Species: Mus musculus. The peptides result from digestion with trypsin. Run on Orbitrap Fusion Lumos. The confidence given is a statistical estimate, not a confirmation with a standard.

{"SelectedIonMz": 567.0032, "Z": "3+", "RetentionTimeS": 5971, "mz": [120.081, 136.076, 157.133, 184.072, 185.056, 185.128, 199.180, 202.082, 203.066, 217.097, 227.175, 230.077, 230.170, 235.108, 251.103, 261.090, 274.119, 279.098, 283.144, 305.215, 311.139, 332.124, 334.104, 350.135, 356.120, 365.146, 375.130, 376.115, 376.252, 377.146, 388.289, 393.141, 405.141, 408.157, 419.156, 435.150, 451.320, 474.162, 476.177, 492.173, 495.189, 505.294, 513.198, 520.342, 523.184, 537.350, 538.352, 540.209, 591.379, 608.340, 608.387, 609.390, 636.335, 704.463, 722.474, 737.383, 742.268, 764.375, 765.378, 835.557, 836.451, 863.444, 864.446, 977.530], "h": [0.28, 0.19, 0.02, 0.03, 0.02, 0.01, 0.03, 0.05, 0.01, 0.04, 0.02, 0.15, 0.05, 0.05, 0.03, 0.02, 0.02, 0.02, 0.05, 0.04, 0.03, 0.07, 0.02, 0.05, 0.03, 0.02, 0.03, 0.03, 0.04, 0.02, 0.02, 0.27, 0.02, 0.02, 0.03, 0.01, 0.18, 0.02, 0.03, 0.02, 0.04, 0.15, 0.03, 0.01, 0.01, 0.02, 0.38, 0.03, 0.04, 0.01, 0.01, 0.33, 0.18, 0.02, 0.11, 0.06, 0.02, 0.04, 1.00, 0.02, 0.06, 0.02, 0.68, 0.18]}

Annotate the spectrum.
157.133 (int. LA-CO), 185.128 (int. LA), 199.180 (int. LL-CO), 227.175 (int. LL), 261.090 (int. EM), 305.215 (intact tag), 376.252 (b1), 451.320 (y1), 505.294 (b2), 520.342 (y2-H2O), 538.352 (y2), 591.379 (y3-H2O), 608.340 (a3), 609.390 (y3), 636.335 (b3), 704.463 (y4-H2O), 722.474 (y4), 737.383 (a4), 765.378 (b4), 835.557 (y5), 836.451 (a5), 864.446 (b5), 977.530 (b6)

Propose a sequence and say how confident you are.
[TMTpro]-AEMEVLLASK[TMTpro]
Confidence: secure, 99%

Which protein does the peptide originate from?
Plectin (Plec, Q9QXS1), residues 1907 to 1916.

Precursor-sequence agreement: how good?
The computed m/z is 567.0034; the error is therefore -0.3 ppm.